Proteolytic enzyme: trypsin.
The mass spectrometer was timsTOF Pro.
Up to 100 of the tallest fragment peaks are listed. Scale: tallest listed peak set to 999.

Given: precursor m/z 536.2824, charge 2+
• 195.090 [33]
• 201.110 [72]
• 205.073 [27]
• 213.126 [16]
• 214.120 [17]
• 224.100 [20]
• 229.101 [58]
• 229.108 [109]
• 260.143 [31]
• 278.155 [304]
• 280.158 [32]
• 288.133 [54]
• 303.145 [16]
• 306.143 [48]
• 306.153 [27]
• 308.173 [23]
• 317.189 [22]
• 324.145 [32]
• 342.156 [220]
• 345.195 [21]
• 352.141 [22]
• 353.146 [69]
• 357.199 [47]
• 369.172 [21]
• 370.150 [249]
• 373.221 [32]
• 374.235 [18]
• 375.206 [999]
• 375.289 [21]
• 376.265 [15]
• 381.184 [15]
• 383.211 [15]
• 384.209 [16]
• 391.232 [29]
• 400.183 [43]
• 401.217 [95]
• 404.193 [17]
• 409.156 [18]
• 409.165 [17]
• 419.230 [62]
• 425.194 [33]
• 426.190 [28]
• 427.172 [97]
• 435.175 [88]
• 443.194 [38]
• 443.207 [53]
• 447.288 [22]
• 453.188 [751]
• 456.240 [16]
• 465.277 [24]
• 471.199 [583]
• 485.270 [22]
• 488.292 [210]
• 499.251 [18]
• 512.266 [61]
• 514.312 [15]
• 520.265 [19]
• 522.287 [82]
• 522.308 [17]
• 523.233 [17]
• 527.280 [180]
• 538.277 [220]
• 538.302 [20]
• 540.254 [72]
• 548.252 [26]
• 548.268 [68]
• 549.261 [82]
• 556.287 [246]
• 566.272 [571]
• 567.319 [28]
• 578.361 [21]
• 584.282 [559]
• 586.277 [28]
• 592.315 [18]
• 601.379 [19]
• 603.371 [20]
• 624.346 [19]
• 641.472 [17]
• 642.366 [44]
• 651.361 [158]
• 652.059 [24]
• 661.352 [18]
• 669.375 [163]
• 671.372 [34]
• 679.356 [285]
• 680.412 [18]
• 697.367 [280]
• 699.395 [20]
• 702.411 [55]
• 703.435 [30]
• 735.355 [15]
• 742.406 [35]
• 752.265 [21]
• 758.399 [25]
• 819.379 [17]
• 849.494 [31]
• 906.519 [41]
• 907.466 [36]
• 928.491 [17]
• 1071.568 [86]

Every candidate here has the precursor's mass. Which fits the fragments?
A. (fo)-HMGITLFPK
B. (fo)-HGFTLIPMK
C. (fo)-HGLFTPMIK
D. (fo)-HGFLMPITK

Choice B, (fo)-HGFTLIPMK.

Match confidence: high
Fragment matches: [(195.090, "a2+"), (205.073, "b2-H2O+"), (229.101, "int PM"), (260.143, "y2-H2O+"), (278.155, "y2+"), (288.133, "int GFT-H2O"), (306.143, "int GFT"), (342.156, "a3+"), (352.141, "b3-H2O+"), (370.150, "b3+"), (375.206, "y3+"), (419.230, "int GFTL"), (443.207, "a4+"), (453.188, "b4-H2O+"), (471.199, "b4+"), (488.292, "y4+"), (527.280, "precursor-H2O++"), (556.287, "a5+"), (566.272, "b5-H2O+"), (584.282, "b5+"), (601.379, "y5+"), (669.375, "a6+"), (679.356, "b6-H2O+"), (697.367, "b6+"), (702.411, "y6+"), (849.494, "y7+"), (906.519, "y8+"), (907.466, "b8-H2O+"), (1071.568, "precursor+")]